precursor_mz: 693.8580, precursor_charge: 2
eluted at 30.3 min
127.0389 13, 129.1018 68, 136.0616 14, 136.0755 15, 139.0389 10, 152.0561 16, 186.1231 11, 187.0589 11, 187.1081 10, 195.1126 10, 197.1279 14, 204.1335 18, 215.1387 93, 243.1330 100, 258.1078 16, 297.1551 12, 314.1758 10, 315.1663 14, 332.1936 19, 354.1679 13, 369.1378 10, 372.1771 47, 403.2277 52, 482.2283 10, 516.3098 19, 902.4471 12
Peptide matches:
* LEELEQEIAQGK | secure, 99%
Chemical formula: C59H99N15O23 | Calculated monoisotopic mass: 1385.7038 Da | Mass error: -1.7 ppm | Matched intensity: 79% | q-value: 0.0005 | Source protein: Probable quinate permease (AFUA_3G14170, Q4WYT3) | Order not fixed by the main ion series: L1-E2, E5-E7, G11-K12
Annotated peaks: y2 +GK 204.1335, y3 +Q 332.1936, y4 +A 403.2277, y5 +I 516.3098, y8 +EQE 902.4471, b2 +LE 243.1330, b3 +E 372.1771, y1-18 129.1018, y2-18 186.1231, y2-17 187.1081, y3-17 315.1663, y6-18^2+ 314.1758, b3-18 354.1679, a2 215.1387, int EQ 258.1078

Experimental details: For digestion, trypsin was used. These are HCD spectra acquired on Q Exactive.